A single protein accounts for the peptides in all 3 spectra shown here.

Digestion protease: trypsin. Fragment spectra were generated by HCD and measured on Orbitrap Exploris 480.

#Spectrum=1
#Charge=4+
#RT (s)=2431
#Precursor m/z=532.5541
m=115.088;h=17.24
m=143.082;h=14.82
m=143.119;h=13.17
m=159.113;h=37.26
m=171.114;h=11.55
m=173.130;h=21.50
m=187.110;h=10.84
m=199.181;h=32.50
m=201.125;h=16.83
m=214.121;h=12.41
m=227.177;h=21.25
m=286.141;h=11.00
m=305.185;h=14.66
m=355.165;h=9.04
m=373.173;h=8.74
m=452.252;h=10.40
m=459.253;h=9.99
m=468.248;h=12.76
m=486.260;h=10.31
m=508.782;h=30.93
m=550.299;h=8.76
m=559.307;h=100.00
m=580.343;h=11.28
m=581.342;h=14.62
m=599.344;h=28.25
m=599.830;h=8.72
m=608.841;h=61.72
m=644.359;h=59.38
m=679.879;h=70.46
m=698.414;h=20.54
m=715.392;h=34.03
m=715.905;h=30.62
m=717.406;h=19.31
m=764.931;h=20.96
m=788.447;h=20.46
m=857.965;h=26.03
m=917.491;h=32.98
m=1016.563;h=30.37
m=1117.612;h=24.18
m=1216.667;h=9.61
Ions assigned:
y3	305.185
y4	452.252
y5	580.343
y6	717.406
y7	788.447
y8	917.491
y8 2+	459.253
y9	1016.563
y9 2+	508.782
y10	1117.612
y10 2+	559.307
y11	1216.667
y11 2+	608.841
y12 2+	644.359
y13 2+	679.879
y14 2+	715.392
y15 2+	764.931
y17 2+	857.965
b2	227.177
b6	599.344
b7	698.414
y2-NH3	201.125
y10-H2O 2+	550.299
y11-H2O 2+	599.830
a2	199.181
int. AA-CO	115.088
int. AA	143.082
int. VA-CO	143.119
int. SV-CO	159.113
int. VA	171.114
int. SV	187.110
int. AAA	214.121
int. VGE	286.141
int. SVGE	373.173
Proposed peptides:
- ILSVGEVAAAVTVEAHKFSAK	high

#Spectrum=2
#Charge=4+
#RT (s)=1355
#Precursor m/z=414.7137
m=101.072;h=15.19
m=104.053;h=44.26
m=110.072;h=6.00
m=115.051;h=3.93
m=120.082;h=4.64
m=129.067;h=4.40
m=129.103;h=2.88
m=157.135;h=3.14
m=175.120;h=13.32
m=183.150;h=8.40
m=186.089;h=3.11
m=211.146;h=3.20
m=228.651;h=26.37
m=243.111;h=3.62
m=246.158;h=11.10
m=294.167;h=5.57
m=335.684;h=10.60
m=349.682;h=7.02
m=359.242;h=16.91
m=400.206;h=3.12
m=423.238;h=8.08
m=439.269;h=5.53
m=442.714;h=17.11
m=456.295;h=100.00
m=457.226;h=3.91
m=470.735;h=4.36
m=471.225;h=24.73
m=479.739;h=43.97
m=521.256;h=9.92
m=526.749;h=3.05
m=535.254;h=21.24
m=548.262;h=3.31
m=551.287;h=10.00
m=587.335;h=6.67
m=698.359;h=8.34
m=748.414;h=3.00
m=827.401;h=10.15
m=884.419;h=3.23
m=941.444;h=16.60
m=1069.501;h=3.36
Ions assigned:
y1	175.120
y2	246.158
y3	359.242
y4	456.295
y4 2+	228.651
y5	587.335
b2	294.167
b4	551.287
b5	698.359
b5 2+	349.682
b6	827.401
b7	884.419
b7 2+	442.714
b8	941.444
b8 2+	471.225
b9	1069.501
b9 2+	535.254
y4-NH3	439.269
y9-H2O 2+	470.735
int. GG	115.051
int. PI-CO	183.150
int. GQ	186.089
int. PI	211.146
int. GGQ	243.111
imm Q	101.072
imm M	104.053
imm H	110.072
imm F	120.082
Proposed peptides:
- HRAWFEGGQMPIAR	high

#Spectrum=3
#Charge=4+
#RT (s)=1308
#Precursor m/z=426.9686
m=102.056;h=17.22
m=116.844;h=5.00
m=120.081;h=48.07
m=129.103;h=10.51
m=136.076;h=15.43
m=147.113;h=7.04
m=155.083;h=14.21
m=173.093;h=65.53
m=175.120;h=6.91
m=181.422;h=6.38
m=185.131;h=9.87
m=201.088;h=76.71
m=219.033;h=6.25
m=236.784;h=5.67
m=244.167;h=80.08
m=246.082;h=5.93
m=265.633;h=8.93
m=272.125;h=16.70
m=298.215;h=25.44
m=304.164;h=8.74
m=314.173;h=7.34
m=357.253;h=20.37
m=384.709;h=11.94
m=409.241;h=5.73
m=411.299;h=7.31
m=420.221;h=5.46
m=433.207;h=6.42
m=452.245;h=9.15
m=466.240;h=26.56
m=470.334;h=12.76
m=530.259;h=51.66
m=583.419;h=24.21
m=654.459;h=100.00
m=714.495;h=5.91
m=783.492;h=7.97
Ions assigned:
y1	175.120
y2	304.164
y3	433.207
y4	530.259
y4 2+	265.633
b6 2+	384.709
b7 2+	466.240
imm E	102.056
imm F	120.081
imm Y	136.076
Proposed peptides:
- M(+15.99)KLHELYPFPEER	high
Likely interfering peptide: AEALLIPK (2+), giving y1 147.113, b2 201.088, y2 244.167, b3 272.125, y3 357.253, y4 470.334, y5 583.419, y6 654.459

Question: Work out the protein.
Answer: Large ribosomal subunit protein uL15 (rplO, A0A4P6HP19, Solidesulfovibrio carbinolicus).

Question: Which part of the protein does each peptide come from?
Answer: MKLHELYPFPEER (1-13), HRAWFEGGQMPIAR (46-59), ILSVGEVAAAVTVEAHKFSAK (112-132).

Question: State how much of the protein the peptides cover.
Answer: The peptides cover 48 of the 159 residues, i.e. 30%.